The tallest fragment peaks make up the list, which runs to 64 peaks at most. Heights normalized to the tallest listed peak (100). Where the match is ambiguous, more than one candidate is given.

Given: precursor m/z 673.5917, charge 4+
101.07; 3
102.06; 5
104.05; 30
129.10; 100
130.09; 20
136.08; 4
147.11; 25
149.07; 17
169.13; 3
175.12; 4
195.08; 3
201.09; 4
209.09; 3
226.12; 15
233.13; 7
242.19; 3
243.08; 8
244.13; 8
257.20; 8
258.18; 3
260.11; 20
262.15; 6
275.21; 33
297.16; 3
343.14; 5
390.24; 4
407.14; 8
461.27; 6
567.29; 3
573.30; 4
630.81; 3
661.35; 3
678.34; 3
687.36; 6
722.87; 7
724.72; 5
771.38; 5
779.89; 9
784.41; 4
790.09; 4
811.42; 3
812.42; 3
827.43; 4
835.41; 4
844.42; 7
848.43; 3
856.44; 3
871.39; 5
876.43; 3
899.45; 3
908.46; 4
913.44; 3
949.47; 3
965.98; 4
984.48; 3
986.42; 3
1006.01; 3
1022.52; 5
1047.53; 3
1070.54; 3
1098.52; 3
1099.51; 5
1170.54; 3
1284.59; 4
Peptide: MQM[+15.9949]LKLDKENAIDRAEQAEADKK [50%]; or MQM[+15.9949]LKLDKENALDRAEQAEADKK [50%]
Leucine and isoleucine cannot be told apart here.
Observed mass: 2690.338 Da
Labelled peaks (best match): {"y1": 147.11, "y2": 275.21, "y3": 390.24, "y4": 461.27, "y6": 661.35, "y10++": 573.30, "y11++": 630.81, "y12++": 687.36, "y13++": 722.87, "y14++": 779.89, "y15++": 844.42, "y16++": 908.46, "y17++": 965.98, "y18++": 1022.52, "y19+++": 724.72, "y21+++": 811.42, "b2": 260.11, "b3": 407.14, "b7": 876.43, "b9++": 567.29, "y1-H2O": 129.10, "y1-NH3": 130.09, "y2-H2O": 257.20, "y2-NH3": 258.18, "y12-H2O++": 678.34, "y14-NH3++": 771.38, "y15-H2O++": 835.41, "y16-H2O++": 899.45, "b2-NH3": 243.08, "b3-CH4SO": 343.14, "a7": 848.43, "internal-AE": 201.09, "internal-LK": 242.19, "internal-DK": 244.13, "immonium Q": 101.07, "immonium E": 102.06, "immonium M": 104.05}

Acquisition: The sample was sourced from Homo sapiens. Experimental condition: material: fibroblast cells; treatment: interleukin 1-beta; extract: nuclear protein fraction; method: data-dependent LC-MS/MS, Q Exactive, label-free. The sample was digested using trypsin. Frag. method: HCD.